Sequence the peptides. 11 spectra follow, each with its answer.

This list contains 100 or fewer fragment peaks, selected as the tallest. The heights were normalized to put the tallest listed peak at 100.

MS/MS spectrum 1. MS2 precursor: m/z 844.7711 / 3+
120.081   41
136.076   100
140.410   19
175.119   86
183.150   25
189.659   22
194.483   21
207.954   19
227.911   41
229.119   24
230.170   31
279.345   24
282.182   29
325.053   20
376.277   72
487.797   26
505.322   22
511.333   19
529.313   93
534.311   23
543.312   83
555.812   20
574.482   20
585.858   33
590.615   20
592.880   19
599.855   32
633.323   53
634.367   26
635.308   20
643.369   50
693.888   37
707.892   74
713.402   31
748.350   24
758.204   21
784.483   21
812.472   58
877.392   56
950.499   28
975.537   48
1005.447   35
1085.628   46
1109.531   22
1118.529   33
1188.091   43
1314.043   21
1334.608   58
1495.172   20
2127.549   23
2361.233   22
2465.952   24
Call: (tmt)-IRELESQISELQEDLESER
Confidence: firm
Labelled peaks: 175.119 = y1, 230.170 = whole tag, 534.311 = b7-H2O²⁺, 543.312 = b7²⁺, 599.855 = b8²⁺, 633.323 = y5, 634.367 = b9-H2O²⁺, 643.369 = b9²⁺, 707.892 = b10²⁺, 748.350 = y6, 877.392 = y7, 950.499 = b14²⁺, 1005.447 = y8, 1085.628 = b7, 1118.529 = y9, 1334.608 = y11

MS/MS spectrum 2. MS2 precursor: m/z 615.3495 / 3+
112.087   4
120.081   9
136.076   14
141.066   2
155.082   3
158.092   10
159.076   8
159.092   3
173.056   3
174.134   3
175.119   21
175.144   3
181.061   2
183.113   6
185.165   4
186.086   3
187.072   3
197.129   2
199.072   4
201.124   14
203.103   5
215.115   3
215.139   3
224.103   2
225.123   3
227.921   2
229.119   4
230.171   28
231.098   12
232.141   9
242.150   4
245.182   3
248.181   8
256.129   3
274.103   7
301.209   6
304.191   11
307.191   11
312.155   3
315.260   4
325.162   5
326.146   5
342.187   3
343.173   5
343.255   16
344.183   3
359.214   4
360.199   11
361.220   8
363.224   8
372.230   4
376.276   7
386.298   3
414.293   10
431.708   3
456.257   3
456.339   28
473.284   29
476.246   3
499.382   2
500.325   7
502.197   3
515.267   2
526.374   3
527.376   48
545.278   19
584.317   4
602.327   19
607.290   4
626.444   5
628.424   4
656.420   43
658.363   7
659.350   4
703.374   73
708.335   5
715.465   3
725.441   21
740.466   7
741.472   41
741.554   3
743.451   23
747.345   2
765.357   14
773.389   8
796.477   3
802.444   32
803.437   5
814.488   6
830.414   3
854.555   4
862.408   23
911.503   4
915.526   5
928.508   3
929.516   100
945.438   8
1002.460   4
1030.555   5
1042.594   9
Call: (tmt)-LLAESADLVTELQGR
Confidence: firm
Labelled peaks: 112.087 = Imm-R-NH3, 141.066 = internal SA-H2O, 158.092 = y1-NH3, 159.076 = internal SA, 175.119 = y1, 183.113 = internal VT-H2O, 186.086 = internal QG, 187.072 = internal AD, 201.124 = internal VT, 203.103 = internal TE-CO, 215.115 = y2-NH3, 229.119 = internal DL, 230.171 = whole tag, 231.098 = internal TE, 232.141 = y2, 242.150 = internal LQ, 274.103 = internal SAD, 315.260 = a1, 342.187 = y3-H2O, 343.173 = y3-NH3, 343.255 = b1, 344.183 = internal TEL, 360.199 = y3, 456.257 = y4-NH3, 456.339 = b2, 473.284 = y4, 499.382 = a3, 527.376 = b3, 584.317 = y5-H2O, 602.327 = y5, 628.424 = a4, 656.420 = b4, 703.374 = y6, 725.441 = b5-H2O, 743.451 = b5, 796.477 = b6-H2O, 802.444 = y7, 814.488 = b6, 911.503 = b7-H2O, 915.526 = y8, 929.516 = b7, 1030.555 = y9, 1042.594 = b8

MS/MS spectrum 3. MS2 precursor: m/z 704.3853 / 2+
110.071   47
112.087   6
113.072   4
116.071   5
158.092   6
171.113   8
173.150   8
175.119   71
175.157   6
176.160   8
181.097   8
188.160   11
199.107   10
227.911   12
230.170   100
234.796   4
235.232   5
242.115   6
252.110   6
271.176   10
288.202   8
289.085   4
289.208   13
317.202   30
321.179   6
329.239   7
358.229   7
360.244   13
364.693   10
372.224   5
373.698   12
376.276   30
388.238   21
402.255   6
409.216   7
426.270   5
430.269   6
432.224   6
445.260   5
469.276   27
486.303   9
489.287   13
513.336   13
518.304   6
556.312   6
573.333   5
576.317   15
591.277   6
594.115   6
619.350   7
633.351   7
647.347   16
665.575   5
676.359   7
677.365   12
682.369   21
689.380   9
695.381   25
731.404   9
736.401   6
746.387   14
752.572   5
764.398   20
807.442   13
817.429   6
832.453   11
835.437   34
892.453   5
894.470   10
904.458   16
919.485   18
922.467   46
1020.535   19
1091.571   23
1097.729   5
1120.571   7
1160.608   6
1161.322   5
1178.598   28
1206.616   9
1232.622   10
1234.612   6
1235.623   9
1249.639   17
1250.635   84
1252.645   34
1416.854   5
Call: (tmt)-SATSTSASPTLR
Confidence: firm
Labelled peaks: 112.087 = Imm-R-NH3, 158.092 = y1-NH3, 171.113 = internal PT-CO, 175.119 = y1, 181.097 = internal PT-H2O, 199.107 = internal PT, 230.170 = whole tag, 271.176 = y2-NH3, 288.202 = y2, 289.208 = a1, 317.202 = b1, 360.244 = a2, 372.224 = y3-NH3, 388.238 = b2, 469.276 = y4-NH3, 486.303 = y4, 489.287 = b3, 556.312 = y5-NH3, 573.333 = y5, 576.317 = b4, 677.365 = b5, 695.381 = precursor-H2O²⁺, 731.404 = y7, 736.401 = a6, 746.387 = b6-H2O, 764.398 = b6, 807.442 = a7, 817.429 = b7-H2O, 832.453 = y8, 835.437 = b7, 894.470 = a8, 904.458 = b8-H2O, 919.485 = y9, 922.467 = b8, 1020.535 = y10, 1091.571 = y11, 1120.571 = b10

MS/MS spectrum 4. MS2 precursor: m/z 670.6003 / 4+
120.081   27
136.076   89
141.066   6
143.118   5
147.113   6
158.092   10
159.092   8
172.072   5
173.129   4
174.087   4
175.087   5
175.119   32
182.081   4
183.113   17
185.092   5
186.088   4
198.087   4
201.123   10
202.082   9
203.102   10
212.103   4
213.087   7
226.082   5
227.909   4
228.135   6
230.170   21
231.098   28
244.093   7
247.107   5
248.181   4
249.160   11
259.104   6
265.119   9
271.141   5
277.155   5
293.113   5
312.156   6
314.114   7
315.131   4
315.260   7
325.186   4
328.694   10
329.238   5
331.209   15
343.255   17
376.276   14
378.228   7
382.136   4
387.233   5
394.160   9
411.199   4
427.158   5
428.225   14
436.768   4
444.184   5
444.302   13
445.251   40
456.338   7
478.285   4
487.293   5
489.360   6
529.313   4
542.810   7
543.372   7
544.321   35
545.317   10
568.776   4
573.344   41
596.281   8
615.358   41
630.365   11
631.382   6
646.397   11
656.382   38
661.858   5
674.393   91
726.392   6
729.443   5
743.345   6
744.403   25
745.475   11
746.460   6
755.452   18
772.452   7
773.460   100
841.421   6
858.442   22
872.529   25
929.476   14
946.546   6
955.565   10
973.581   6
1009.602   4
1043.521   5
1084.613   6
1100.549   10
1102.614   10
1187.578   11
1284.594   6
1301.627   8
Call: (tmt)-LTETVVTEYLNSGNANEAVNGVR
Confidence: firm
Labelled peaks: 136.076 = Imm-Y, 158.092 = y1-NH3, 172.072 = internal GN, 173.129 = internal TV-CO, 174.087 = internal NS-CO, 175.119 = y1, 183.113 = internal TV-H2O, 186.088 = internal NA, 201.123 = internal TV, 202.082 = internal NS, 203.102 = internal TE-CO, 213.087 = internal TE-H2O, 226.082 = internal NE-H2O, 228.135 = internal LN, 230.170 = whole tag, 231.098 = internal TE, 244.093 = internal NE, 249.160 = internal YL-CO, 259.104 = internal NSG, 265.119 = internal EY-CO, 271.141 = internal VNG, 277.155 = internal YL, 293.113 = internal EY, 315.131 = internal ANE, 315.260 = a1, 331.209 = y3, 343.255 = b1, 394.160 = internal TEY, 428.225 = y4-NH3, 444.302 = b2, 445.251 = y4, 544.321 = y5, 573.344 = b3, 615.358 = y6, 646.397 = a4, 656.382 = b4-H2O, 674.393 = b4, 726.392 = y7-H2O, 744.403 = y7, 755.452 = b5-H2O, 773.460 = b5, 841.421 = y8-NH3, 858.442 = y8, 872.529 = b6, 929.476 = y9, 955.565 = b7-H2O, 973.581 = b7, 1043.521 = y10, 1084.613 = b8-H2O, 1100.549 = y11, 1102.614 = b8, 1187.578 = y12, 1284.594 = y13-NH3, 1301.627 = y13

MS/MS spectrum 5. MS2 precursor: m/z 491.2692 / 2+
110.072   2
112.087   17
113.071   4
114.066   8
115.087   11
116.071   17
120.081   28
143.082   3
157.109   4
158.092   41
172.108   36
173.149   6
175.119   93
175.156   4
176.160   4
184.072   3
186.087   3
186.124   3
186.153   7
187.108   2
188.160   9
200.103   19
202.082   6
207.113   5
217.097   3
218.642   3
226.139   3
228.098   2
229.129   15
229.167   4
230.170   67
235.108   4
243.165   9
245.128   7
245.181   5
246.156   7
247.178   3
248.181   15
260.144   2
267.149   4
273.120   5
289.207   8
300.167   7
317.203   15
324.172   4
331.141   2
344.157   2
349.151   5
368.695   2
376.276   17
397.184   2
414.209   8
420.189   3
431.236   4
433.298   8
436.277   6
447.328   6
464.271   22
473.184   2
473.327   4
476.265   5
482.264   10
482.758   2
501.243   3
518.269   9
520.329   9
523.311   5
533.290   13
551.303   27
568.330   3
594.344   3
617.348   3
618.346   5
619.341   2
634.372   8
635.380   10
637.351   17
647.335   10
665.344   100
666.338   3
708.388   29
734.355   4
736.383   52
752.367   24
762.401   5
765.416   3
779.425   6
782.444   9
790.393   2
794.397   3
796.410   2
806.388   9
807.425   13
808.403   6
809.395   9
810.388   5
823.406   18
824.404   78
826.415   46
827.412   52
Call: (tmt)-SFSNAAR
Confidence: firm
Labelled peaks: 112.087 = Imm-R-NH3, 115.087 = internal AA-CO, 120.081 = Imm-F, 143.082 = internal AA, 157.109 = y1-H2O, 158.092 = y1-NH3, 175.119 = y1, 184.072 = internal SN-H2O, 186.087 = internal NA, 202.082 = internal SN, 207.113 = internal FS-CO, 217.097 = internal FS-H2O, 229.129 = y2-NH3, 230.170 = whole tag, 235.108 = internal FS, 246.156 = y2, 273.120 = internal SNA, 289.207 = a1, 300.167 = y3-NH3, 317.203 = b1, 331.141 = internal FSN-H2O, 344.157 = internal SNAA, 349.151 = internal FSN, 414.209 = y4-NH3, 420.189 = internal FSNA, 431.236 = y4, 436.277 = a2, 464.271 = b2, 482.264 = precursor-H2O²⁺, 482.758 = precursor-NH3²⁺, 501.243 = y5-NH3, 518.269 = y5, 523.311 = a3, 533.290 = b3-H2O, 551.303 = b3, 637.351 = a4, 647.335 = b4-H2O, 665.344 = b4, 708.388 = a5, 736.383 = b5, 779.425 = a6, 790.393 = b6-NH3, 807.425 = b6

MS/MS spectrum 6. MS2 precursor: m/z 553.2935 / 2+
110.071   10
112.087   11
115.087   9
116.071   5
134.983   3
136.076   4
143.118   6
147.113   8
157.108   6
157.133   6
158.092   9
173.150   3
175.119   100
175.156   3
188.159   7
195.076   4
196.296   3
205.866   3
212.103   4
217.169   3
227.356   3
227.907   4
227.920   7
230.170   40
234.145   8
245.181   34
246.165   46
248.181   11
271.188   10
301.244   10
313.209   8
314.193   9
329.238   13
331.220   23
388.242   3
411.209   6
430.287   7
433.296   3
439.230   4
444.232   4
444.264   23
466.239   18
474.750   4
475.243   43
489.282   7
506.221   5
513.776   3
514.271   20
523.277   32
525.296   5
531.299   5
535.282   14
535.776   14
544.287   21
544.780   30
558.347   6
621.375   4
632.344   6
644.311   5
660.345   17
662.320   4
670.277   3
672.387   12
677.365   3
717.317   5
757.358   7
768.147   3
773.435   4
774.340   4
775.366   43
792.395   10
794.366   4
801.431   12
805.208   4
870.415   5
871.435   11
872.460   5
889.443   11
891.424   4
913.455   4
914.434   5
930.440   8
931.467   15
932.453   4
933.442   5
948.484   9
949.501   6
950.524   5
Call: (tmt)-VDSEDRR
Confidence: firm
Labelled peaks: 112.087 = Imm-R-NH3, 157.108 = y1-H2O, 158.092 = y1-NH3, 175.119 = y1, 230.170 = whole tag, 301.244 = a1, 313.209 = y2-H2O, 314.193 = y2-NH3, 329.238 = b1, 331.220 = y2, 444.264 = b2, 466.239 = b6²⁺, 531.299 = b3, 544.287 = precursor-H2O²⁺, 544.780 = precursor-NH3²⁺, 632.344 = a4, 644.311 = y5-H2O, 660.345 = b4, 662.320 = y5, 757.358 = b5-H2O, 775.366 = b5, 913.455 = b6-H2O, 914.434 = b6-NH3, 931.467 = b6

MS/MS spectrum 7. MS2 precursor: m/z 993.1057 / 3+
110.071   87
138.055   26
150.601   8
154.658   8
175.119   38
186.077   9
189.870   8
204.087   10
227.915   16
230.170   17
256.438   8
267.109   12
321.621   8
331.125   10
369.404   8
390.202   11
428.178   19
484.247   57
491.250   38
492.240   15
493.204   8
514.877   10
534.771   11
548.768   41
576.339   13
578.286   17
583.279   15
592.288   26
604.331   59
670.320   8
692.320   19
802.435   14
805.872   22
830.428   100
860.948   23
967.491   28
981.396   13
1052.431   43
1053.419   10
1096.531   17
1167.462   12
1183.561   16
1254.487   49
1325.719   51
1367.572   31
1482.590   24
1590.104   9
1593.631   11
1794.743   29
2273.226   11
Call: (tmt)-C(cam)TLPEHESPSQDISDAC(cam)EAESTER
Confidence: firm
Labelled peaks: 110.071 = Imm-H, 175.119 = y1, 230.170 = whole tag, 267.109 = internal EH, 331.125 = internal SQD, 390.202 = b1, 428.178 = internal PSQD, 484.247 = b6²⁺, 491.250 = b2, 492.240 = y4, 493.204 = internal PEHE, 548.768 = b7²⁺, 576.339 = a3, 583.279 = b8-H2O²⁺, 592.288 = b8²⁺, 604.331 = b3, 692.320 = y6, 802.435 = a5, 805.872 = b12²⁺, 830.428 = b5, 967.491 = b6, 981.396 = y8, 1052.431 = y9, 1096.531 = b7, 1167.462 = y10, 1183.561 = b8, 1254.487 = y11, 1367.572 = y12, 1482.590 = y13, 1593.631 = y14-NH3, 1794.743 = y16

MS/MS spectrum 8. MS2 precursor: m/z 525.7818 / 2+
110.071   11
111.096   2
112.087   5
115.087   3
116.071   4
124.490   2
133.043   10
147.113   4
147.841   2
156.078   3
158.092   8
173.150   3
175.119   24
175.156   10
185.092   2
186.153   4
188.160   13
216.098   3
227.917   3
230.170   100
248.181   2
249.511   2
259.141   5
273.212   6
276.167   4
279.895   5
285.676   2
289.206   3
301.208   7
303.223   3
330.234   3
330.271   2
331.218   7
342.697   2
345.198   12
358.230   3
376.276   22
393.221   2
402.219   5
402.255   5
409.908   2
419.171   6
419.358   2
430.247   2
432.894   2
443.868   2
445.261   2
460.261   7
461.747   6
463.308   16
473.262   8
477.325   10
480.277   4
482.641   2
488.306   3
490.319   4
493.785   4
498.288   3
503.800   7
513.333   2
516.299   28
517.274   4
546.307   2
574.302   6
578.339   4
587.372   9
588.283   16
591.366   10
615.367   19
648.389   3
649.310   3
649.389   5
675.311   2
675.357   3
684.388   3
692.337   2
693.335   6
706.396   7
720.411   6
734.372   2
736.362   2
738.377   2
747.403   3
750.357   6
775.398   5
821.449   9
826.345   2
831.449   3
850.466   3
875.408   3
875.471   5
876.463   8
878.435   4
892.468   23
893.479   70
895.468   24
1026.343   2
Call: (tmt)-ATNVC(cam)TR
Confidence: firm
Labelled peaks: 112.087 = Imm-R-NH3, 133.043 = Imm-C(cam), 158.092 = y1-NH3, 175.119 = y1, 230.170 = whole tag, 259.141 = y2-NH3, 273.212 = a1, 276.167 = y2, 301.208 = b1, 402.255 = b2, 419.171 = y3-NH3, 488.306 = a3, 498.288 = b3-H2O, 516.299 = b3, 517.274 = precursor-NH3²⁺, 587.372 = a4, 615.367 = b4, 649.310 = y5, 747.403 = a5, 750.357 = y6, 775.398 = b5

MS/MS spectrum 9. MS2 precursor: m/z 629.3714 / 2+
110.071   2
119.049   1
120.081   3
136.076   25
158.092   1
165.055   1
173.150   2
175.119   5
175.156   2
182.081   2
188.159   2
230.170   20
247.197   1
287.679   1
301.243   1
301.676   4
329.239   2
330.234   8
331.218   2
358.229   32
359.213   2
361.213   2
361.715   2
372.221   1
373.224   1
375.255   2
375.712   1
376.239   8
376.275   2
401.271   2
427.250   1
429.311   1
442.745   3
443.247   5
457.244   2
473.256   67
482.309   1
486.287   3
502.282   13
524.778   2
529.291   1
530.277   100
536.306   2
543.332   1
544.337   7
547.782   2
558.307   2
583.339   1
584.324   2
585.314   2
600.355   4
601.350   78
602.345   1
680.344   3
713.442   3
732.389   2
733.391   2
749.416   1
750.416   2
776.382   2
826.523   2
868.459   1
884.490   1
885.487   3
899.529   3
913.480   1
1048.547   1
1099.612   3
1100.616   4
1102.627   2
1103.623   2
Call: (tmt)-ELQLLQER
Confidence: good
Labelled peaks: 158.092 = y1-NH3, 175.119 = y1, 230.170 = whole tag, 331.218 = a1, 359.213 = b1, 600.355 = b3, 713.442 = b4, 826.523 = b5, 899.529 = y7

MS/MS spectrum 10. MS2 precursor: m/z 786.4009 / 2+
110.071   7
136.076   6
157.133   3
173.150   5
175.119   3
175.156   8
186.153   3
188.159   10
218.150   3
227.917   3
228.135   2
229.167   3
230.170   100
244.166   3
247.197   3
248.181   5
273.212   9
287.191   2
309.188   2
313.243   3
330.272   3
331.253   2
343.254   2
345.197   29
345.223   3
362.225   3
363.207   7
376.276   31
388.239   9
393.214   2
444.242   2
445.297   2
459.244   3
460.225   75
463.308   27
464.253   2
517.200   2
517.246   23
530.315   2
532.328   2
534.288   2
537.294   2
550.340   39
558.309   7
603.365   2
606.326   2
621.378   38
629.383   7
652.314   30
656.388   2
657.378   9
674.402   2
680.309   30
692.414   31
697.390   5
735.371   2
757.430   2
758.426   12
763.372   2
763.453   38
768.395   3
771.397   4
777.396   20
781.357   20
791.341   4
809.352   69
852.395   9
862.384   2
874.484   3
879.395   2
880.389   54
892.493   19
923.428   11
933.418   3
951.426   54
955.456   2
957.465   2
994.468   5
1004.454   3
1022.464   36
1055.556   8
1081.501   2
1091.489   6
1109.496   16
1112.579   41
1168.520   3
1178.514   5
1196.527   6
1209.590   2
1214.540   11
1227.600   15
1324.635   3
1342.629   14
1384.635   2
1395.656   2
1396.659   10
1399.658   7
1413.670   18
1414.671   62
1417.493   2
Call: (tmt)-DDGYEAAASSK(tmt)
Confidence: firm
Labelled peaks: 136.076 = Imm-Y, 230.170 = whole tag, 345.197 = b1, 376.276 = y1, 445.297 = y2-H2O, 460.225 = b2, 463.308 = y2, 517.246 = b3, 532.328 = y3-H2O, 550.340 = y3, 603.365 = y4-H2O, 621.378 = y4, 652.314 = a4, 674.402 = y5-H2O, 680.309 = b4, 692.414 = y5, 763.453 = y6, 777.396 = precursor-H2O²⁺, 781.357 = a5, 791.341 = b5-H2O, 809.352 = b5, 852.395 = a6, 862.384 = b6-H2O, 874.484 = y7-H2O, 880.389 = b6, 892.493 = y7, 923.428 = a7, 933.418 = b7-H2O, 951.426 = b7, 994.468 = a8, 1004.454 = b8-H2O, 1022.464 = b8, 1055.556 = y8, 1081.501 = a9, 1091.489 = b9-H2O, 1109.496 = b9, 1112.579 = y9, 1178.514 = b10-H2O, 1196.527 = b10, 1209.590 = y10-H2O, 1227.600 = y10

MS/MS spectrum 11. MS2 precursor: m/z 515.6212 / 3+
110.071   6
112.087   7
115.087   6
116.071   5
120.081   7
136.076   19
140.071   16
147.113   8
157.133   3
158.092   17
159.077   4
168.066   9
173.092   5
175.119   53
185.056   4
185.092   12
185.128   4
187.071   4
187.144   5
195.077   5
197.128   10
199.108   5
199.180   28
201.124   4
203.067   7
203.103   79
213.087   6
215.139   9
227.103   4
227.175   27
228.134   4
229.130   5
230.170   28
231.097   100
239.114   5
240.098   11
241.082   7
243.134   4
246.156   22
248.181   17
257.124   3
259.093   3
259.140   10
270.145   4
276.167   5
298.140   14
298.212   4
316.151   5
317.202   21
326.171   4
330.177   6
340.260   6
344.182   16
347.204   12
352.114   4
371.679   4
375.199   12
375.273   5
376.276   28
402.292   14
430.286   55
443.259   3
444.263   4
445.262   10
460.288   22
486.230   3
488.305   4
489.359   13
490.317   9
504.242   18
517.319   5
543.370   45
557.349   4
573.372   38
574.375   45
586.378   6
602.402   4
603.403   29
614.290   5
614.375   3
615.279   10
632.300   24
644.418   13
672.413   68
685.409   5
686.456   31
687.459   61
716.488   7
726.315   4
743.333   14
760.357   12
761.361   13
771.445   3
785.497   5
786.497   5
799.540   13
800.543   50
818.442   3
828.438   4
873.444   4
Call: (tmt)-SLLEIQQEEAR
Confidence: firm
Labelled peaks: 112.087 = Imm-R-NH3, 158.092 = y1-NH3, 175.119 = y1, 229.130 = y2-NH3, 230.170 = whole tag, 246.156 = y2, 317.202 = b1, 371.679 = y6-H2O²⁺, 375.199 = y3, 402.292 = a2, 430.286 = b2, 486.230 = y4-H2O, 504.242 = y4, 543.370 = b3, 614.290 = y5-H2O, 615.279 = y5-NH3, 632.300 = y5, 644.418 = a4, 672.413 = b4, 743.333 = y6-NH3, 760.357 = y6, 785.497 = b5, 873.444 = y7

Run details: Organism(s): Homo sapiens. The study asks how N-glycosylation and ER quality control factors limit plasma membrane trafficking of PMP22 and its Charcot-Marie-Tooth disease variants. Myc-tagged wild type, glycosylation-deficient N41Q and unstable L16P PMP22 were expressed in HEK293 cells and co-immunoprecipitated with anti-myc beads; interacting proteins were quantified by TMT 6-plex against mock (untagged) controls. Recorded for this sample: strain: HEK293; material: cell lysate; treatment: anti-myc co-immunoprecipitation (PMP22 bait); extract: anti-myc immunoprecipitate; method: TMT 6-plex, MudPIT LC-MS/MS. Digestion protease: trypsin. Fragmentation was carried out by HCD.